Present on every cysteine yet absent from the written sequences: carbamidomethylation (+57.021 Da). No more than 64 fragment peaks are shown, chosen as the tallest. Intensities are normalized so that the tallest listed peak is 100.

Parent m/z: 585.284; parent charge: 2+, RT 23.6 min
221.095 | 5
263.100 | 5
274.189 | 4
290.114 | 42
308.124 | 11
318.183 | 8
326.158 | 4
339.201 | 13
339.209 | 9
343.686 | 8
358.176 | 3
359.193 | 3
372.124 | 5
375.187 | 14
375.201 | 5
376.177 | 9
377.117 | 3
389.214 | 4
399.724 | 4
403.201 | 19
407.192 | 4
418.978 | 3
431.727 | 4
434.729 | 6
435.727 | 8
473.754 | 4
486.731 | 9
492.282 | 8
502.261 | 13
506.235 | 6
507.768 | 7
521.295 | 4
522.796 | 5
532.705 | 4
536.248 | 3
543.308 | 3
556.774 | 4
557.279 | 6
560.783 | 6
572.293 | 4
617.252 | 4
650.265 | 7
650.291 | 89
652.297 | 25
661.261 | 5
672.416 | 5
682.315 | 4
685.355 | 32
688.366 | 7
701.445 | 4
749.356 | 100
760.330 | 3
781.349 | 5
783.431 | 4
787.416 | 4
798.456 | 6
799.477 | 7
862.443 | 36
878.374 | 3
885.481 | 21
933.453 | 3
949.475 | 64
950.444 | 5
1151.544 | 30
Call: GYSLVNM(+15.99)DVR, 99%
Matched intensity: 58% | Bond coverage: 8 of 9 | From protein: TonB-dependent receptor (CCNA_00210, A0A0H3C4Q2) | Protein's organism: Caulobacter vibrioides | Neutral mass: 1168.553 Da | Termini: one end was not made by the enzyme
Peak annotations:
221.095: b2
274.189: y2
290.114: b3-H2O
308.124: b3
375.187: y6++
389.214: y3
399.724: y7-CH4SO++
403.201: b4-H2O
431.727: y7++
502.261: b5-H2O
536.248: y4
556.774: y9++
650.291: y5
749.356: y6
781.349: b7
862.443: y7
878.374: b8-H2O
885.481: y8-CH4SO
949.475: y8

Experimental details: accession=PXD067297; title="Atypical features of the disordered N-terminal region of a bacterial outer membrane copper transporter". The sample was taken from Caulobacter vibrioides NA1000. Recorded for this sample: strain: NA1000; medium: PYE. Digestion: trypsin. Note that the instrument was timsTOF Pro.